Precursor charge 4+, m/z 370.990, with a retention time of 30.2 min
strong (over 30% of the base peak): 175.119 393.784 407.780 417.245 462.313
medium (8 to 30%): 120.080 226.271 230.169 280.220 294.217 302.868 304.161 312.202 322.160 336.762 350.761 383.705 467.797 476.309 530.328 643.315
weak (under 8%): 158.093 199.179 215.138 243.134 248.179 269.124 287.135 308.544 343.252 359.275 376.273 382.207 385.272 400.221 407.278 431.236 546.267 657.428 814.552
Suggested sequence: [TMT6plex]-K[TMT6plex]LNHLLER
Assignment confidence: confident, 99%
Mods: a TMT 6/10/11-plex tag on the N-terminus and a TMT 6/10/11-plex tag on K1
Elemental formula: C61[13C]8H119N17[15N]2O16
Intensity explained: 57%
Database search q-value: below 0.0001
From protein: GPI-anchor transamidase component GPAA1 (GPAA1, O43292)
Observed mass: 1479.931 Da
Residues whose order the peaks leave open: none
Labelled peaks:
m/z 158.093: y1-NH3+
m/z 175.119: y1+
m/z 215.138: internal LE-CO
m/z 230.169: whole tag
m/z 243.134: internal LE
m/z 287.135: y2-NH3+
m/z 294.217: b1++
m/z 304.161: y2+
m/z 350.761: b2++
m/z 400.221: y3-NH3+
m/z 407.780: b3++
m/z 417.245: y3+
m/z 467.797: b4-NH3++
m/z 476.309: b4++
m/z 530.328: y4+
m/z 814.552: b3+

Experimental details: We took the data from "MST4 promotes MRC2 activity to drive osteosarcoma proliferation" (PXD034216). The sample is from Homo sapiens. Sample conditions: strain: SaOS-2; material: osteosarcoma cells; tmt mix: MST4 overexpression and empty vector control, three replicates each. The peptides result from digestion with trypsin. Fragmentation: HCD; instrument: Orbitrap Fusion.